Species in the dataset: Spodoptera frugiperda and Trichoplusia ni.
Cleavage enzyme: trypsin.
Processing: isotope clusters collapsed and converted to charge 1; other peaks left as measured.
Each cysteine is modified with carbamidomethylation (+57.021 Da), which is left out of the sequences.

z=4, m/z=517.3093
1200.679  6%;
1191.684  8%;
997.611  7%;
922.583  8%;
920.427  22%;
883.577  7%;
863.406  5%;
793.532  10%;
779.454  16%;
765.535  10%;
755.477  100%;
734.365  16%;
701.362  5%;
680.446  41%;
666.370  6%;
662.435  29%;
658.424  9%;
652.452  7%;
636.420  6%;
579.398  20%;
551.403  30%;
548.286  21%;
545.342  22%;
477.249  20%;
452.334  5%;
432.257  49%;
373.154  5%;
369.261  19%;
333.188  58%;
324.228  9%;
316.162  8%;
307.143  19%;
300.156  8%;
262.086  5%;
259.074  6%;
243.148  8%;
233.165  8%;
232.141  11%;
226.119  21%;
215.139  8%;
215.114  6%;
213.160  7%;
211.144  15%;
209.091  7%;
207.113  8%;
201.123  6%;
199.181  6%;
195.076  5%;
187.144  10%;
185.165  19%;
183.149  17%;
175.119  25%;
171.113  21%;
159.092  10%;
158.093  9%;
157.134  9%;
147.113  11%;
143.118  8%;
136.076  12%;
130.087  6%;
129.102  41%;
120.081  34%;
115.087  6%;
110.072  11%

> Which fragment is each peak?
- 175.119: y1
- 232.141: y2
- 333.188: y3
- 432.257: y4
- 545.342: y5
- 658.424: y6
- 755.477: y7
- 883.577: y8
- 997.611: y9
- 213.160: b2
- 369.261: b3
- 579.398: b5
- 680.446: b6
- 793.532: b7
- 158.093: y1-NH3
- 215.114: y2-NH3
- 316.162: y3-NH3
- 662.435: b6-H2O
- 185.165: a2
- 551.403: a5
- 652.452: a6
- 765.535: a7
- 183.149: PI-CO internal
- 187.144: IT-CO internal
- 201.123: VT internal
- 211.144: PI internal
- 215.139: IT internal
- 262.086: M(ox)N internal
- 324.228: PLL internal

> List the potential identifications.
#1 VLRPITLEM(ox)NKPLLVTGR (confidence 99%)

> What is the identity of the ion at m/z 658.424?
The identity of the m/z 658.424 peak is y6: the last 6 residues (LLVTGR), charge 1+.

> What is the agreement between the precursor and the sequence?
The m/z calculates to 517.3093, so the error is 0.0 ppm.